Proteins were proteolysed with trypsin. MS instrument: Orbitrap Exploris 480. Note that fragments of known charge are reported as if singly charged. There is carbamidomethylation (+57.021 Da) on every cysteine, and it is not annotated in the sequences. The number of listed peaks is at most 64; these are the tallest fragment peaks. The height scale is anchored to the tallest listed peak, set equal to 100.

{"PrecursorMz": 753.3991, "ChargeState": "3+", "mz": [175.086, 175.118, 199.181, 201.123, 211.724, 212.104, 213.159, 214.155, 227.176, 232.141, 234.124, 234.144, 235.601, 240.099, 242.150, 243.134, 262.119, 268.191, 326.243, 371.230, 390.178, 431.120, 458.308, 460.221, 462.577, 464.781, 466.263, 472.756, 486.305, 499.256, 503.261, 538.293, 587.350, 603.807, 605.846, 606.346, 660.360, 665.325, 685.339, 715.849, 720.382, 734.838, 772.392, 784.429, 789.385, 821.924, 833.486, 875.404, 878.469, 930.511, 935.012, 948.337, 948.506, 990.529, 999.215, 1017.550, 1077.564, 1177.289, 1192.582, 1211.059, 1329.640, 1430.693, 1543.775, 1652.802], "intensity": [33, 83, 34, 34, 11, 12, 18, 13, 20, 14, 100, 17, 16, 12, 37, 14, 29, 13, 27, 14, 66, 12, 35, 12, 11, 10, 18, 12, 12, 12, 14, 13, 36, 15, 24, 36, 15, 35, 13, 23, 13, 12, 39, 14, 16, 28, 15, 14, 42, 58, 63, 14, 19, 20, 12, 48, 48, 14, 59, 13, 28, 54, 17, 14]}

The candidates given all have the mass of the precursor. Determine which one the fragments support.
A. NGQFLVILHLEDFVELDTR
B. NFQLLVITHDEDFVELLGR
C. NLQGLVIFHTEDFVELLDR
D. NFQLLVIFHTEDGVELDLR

Selected: B, NFQLLVITHDEDFVELLGR. b and y ion matches: 1 for A, 20 for B, 1 for C and 11 for D.

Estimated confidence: 0.99
Fragment matches: a(2) = 234.124, y(1) = 175.118, b(3) = 390.178, y(16)++ = 935.012, y(10) = 1192.582, y(8)-H2O = 930.511, y(12) = 1430.693, y(9) = 1077.564, y(15)++ = 878.469, y(13)++ = 772.392, internal QL = 242.150, y(5) = 587.350, y(4) = 458.308, y(11)++ = 665.325, internal LL-CO = 199.181, b(2) = 262.119, y(11) = 1329.640, y(14)++ = 821.924, internal LLV = 326.243, y(12)++ = 715.849, y(17)-NH3++ = 990.529, internal LL = 227.176, y(8) = 948.506, internal LV = 213.159, y(13) = 1543.775, y(7) = 833.486, b(4) = 503.261, y(2) = 232.141, internal EL = 243.134, internal QL-CO = 214.155